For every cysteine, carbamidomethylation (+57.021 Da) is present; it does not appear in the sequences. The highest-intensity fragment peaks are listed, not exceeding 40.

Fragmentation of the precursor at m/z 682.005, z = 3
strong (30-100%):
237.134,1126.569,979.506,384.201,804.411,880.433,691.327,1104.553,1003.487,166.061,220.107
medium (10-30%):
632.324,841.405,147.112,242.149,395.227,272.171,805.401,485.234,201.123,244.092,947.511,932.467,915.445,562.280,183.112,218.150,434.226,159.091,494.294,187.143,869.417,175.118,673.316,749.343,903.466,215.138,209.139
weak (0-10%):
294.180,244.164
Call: LQNELDQVTAQLEQTDAK - high, 90%
Modified residues: none; Molecular formula: C85H142N24O34; Cleavages seen: 11 of 17; Order not shown by the fragments: L1-Q2, N3-E4, L5-Q7, T9-A10, T15-D16
Matched peaks:
- y1+, 147.112
- y2+, 218.150
- y4+, 434.226
- y5+, 562.280
- y6+, 691.327
- y7+, 804.411
- y8+, 932.467
- y10+, 1104.553
- b2+, 242.149
- b4+, 485.234
- b7+, 841.405
- y2-NH3+, 201.123
- y6-H2O+, 673.316
- y8-NH3+, 915.445

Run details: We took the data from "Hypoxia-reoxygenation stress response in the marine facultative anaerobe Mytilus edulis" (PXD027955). The sample comes from Mytilus edulis. Sample details: material: digestive gland mitochondria; extract: phosphoprotein enrichment; treatment: hypoxia-reoxygenation (10 min anoxia, 15 min reoxygenation). Protease used: trypsin. Data were collected on Q Exactive.